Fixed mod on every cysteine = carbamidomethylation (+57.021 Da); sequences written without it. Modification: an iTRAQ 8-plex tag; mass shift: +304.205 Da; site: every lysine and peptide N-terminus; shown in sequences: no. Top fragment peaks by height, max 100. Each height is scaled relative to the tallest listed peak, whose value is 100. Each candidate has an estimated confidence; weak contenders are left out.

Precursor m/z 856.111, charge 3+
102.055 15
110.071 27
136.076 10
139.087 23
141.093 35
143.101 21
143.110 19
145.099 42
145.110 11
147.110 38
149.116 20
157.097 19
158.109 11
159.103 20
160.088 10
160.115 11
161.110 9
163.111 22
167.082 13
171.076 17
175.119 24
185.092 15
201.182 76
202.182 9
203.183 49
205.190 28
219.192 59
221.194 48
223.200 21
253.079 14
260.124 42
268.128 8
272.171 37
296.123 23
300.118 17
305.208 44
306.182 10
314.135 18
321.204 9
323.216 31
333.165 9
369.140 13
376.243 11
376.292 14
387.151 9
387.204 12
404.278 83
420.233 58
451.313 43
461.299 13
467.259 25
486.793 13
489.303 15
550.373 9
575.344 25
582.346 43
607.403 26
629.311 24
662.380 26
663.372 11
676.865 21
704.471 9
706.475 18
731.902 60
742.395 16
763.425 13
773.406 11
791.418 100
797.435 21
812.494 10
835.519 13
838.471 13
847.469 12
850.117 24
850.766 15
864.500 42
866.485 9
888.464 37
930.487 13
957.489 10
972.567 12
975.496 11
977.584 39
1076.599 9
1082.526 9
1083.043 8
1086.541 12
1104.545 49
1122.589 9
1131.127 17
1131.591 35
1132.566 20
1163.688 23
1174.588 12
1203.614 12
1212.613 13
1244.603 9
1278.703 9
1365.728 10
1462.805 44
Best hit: VGNSEPSEPSDSVICKPR - 0.99
PTMs: only the fixed ones
Molecular formula: C94[13C]14H180N30[15N]2O37S
Monoisotopic mass: 2565.3318 Da
Matched intensity: 38%
Bond coverage: 16 of 17
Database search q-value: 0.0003
Observed mass: 2565.311 Da
Fragment annotation: 175.119 is y1; 272.171 is y2; 704.471 is y3; 864.500 is y4; 977.584 is y5; 489.303 is y5(2+); 1163.688 is y7; 582.346 is y7(2+); 1278.703 is y8; 1365.728 is y9; 1462.805 is y10; 731.902 is y10(2+); 404.278 is b1; 461.299 is b2; 575.344 is b3; 662.380 is b4; 791.418 is b5; 888.464 is b6; 975.496 is b7; 1104.545 is b8; 847.469 is y4-17; 773.406 is b5-18; 957.489 is b7-18; 1086.541 is b8-18; 376.292 is a1; 763.425 is a5; 850.117 is prec-18(3+); 296.123 is internal SEP-18; 300.118 is internal PSD; 314.135 is internal SEP; 387.151 is internal PSDS; 102.055 is imm. E

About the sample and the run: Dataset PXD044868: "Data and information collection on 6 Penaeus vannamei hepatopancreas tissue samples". Species: Penaeus vannamei. Recorded for this sample: material: hepatopancreas; treatment: white spot syndrome virus infection; time: 12 h post infection. Proteolysis: trypsin. The mass spectrometer used for acquisition was Q Exactive HF.